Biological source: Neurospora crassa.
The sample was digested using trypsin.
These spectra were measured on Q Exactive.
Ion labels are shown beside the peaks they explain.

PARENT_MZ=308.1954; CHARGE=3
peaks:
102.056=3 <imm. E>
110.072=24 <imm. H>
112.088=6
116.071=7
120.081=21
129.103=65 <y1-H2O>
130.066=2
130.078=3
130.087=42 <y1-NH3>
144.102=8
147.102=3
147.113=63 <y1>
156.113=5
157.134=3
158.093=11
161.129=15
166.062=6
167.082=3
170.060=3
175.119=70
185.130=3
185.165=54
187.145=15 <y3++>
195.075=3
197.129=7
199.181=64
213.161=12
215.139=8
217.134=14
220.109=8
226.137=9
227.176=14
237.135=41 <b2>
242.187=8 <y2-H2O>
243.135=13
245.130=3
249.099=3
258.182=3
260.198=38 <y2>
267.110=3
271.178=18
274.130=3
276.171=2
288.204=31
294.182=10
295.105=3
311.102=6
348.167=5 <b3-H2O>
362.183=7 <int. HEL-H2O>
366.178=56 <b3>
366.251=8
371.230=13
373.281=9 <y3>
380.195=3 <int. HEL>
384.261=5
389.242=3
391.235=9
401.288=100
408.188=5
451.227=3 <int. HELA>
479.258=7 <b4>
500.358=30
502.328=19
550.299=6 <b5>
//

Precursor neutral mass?
921.564 Da, which is the difference m/z − 1.00728 multiplied by 3.

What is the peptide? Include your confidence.
* VHELALLK (confidence 98%)

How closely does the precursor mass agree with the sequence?
The mass error is -0.4 ppm, as the calculated m/z is 308.1955.

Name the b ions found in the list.
b2, b3, b4 and b5.

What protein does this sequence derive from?
Nuclear pore complex subunit Nup192 (NCU00273, Q7RZU0), residues 1249 to 1256.